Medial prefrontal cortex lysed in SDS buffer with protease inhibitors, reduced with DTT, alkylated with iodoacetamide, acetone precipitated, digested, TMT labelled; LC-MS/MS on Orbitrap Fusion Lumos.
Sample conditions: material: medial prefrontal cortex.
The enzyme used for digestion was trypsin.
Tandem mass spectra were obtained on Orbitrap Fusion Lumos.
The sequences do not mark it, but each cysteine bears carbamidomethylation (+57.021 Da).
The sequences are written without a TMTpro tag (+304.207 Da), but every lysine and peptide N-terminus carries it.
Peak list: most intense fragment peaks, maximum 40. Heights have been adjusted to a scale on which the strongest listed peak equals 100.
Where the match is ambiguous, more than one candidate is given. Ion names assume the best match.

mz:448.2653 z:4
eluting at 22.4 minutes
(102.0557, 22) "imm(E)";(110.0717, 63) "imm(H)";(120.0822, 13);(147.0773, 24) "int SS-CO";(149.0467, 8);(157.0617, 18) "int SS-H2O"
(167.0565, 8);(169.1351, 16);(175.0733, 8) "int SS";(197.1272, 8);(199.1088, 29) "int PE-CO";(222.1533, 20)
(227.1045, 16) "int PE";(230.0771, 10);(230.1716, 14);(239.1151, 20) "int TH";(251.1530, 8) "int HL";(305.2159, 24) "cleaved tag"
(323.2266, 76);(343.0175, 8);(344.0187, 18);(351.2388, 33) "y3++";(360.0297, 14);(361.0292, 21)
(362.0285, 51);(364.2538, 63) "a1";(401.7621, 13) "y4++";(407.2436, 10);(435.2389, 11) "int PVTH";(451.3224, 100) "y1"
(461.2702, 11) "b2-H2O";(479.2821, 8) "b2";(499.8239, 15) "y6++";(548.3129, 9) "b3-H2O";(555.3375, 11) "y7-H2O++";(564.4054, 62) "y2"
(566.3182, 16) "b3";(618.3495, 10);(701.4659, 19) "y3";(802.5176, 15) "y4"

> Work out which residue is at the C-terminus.
Lysine (K)

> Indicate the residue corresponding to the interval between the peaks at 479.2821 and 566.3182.
Here the gap is 87.0361, a match for serine (S) with its residue mass of 87.0320.

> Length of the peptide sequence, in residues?
The peptide has 11 residues.

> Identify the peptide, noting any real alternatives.
1) SSSPEPVTHLK: high